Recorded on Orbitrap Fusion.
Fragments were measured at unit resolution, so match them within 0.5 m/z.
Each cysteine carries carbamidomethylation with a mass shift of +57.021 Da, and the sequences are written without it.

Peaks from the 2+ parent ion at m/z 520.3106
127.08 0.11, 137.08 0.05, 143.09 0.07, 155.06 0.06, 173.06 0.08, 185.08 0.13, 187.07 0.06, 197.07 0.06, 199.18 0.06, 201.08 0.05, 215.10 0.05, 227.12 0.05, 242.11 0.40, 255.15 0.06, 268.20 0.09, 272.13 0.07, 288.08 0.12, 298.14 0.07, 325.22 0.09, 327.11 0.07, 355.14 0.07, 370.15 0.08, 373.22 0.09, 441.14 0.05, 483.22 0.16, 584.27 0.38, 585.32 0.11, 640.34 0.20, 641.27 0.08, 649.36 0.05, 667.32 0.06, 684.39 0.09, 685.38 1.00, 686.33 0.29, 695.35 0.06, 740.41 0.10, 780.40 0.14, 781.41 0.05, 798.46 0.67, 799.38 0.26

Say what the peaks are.
185.08 -> y1 +R[Label:13C(6)15N(4)] | 370.15 -> y3 +NA | 483.22 -> y4 +L | 584.27 -> y5 +T | 685.38 -> y6 +T | 798.46 -> y7 +L | 242.11 -> b3 +AGI | 355.14 -> b4 +L | 667.32 -> y6-H2O | 780.40 -> y7-H2O | 327.11 -> a4 | 585.32 -> y5 13C | 686.33 -> y6 13C | 799.38 -> y7 13C

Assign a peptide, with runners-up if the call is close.
* AGILTTLNAR[Label:13C(6)15N(4)]	0.99

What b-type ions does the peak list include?
b3 and b4.

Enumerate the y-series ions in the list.
y1, y3, y4, y5, y6 and y7.

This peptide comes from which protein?
DNA replication licensing factor MCM7 (MCM7, P33993), residues 472 to 481.

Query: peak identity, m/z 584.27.
The peak at m/z 584.27 is assigned to y5, which represents the last 5 residues (TLNAR), charge 1+.